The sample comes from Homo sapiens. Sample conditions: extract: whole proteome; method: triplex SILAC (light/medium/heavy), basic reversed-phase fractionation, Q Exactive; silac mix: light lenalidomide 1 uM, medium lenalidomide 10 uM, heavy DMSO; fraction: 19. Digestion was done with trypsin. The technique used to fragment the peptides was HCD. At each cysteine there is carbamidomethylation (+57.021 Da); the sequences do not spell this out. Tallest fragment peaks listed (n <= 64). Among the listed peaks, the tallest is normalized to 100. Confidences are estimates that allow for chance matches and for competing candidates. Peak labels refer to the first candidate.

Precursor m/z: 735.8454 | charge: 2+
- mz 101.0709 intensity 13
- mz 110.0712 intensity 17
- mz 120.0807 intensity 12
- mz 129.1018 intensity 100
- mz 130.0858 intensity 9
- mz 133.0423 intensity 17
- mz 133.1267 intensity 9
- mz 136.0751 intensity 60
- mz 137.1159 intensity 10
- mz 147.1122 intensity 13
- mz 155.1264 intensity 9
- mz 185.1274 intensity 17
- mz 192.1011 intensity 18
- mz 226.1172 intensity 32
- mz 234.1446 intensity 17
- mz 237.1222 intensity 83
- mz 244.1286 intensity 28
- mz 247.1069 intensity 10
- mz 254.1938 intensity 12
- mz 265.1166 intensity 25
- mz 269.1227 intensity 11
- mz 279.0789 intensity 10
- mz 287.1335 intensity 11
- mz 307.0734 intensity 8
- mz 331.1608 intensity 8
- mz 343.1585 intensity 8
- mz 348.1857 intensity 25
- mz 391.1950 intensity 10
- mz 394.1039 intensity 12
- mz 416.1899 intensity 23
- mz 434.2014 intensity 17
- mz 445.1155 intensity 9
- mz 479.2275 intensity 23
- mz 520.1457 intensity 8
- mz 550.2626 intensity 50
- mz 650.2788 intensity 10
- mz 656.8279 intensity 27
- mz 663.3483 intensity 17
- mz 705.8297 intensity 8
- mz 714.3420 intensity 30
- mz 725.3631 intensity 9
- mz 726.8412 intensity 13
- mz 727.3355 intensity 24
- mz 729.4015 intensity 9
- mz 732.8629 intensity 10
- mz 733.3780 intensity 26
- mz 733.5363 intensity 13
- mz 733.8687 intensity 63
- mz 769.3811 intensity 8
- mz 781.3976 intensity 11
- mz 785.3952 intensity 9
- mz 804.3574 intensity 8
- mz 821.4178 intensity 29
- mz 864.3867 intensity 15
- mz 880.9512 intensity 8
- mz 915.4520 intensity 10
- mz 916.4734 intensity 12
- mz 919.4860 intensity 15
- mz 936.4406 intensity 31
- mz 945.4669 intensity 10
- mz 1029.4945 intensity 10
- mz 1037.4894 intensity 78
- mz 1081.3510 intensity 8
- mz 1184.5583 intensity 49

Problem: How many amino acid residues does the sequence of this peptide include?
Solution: Its length is 13 residues.

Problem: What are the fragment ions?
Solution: 120.0807 immonium F | 129.1018 y(1)-H2O | 130.0858 y(1)-NH3 | 147.1122 y(1) | 234.1446 y(2) | 269.1227 b(2)-H2O | 287.1335 b(2) | 331.1608 y(3)-NH3 | 348.1857 y(3) | 416.1899 b(3)-H2O | 434.2014 b(3) | 479.2275 y(4) | 550.2626 y(5) | 650.2788 b(5) | 656.8279 y(12)^2 | 663.3483 y(6) | 726.8412 precursor-H2O^2 | 727.3355 precursor-NH3^2 | 821.4178 y(8) | 936.4406 y(9) | 1037.4894 y(10) | 1184.5583 y(11)

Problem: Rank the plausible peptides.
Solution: {"[+43.0058]-DKFTDSAIAMNSK": "99%"}

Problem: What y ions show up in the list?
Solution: y1, y2, y3, y4, y5, y6, y8, y9, y10, y11 and y12.

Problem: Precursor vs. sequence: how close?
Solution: Using the theoretical m/z of 735.8483, one obtains an error of -3.9 ppm.

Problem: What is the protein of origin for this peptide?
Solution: Ataxin-2-like protein (ATXN2L, Q8WWM7), residues 206 to 218.

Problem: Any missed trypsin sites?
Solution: 1, located after K2.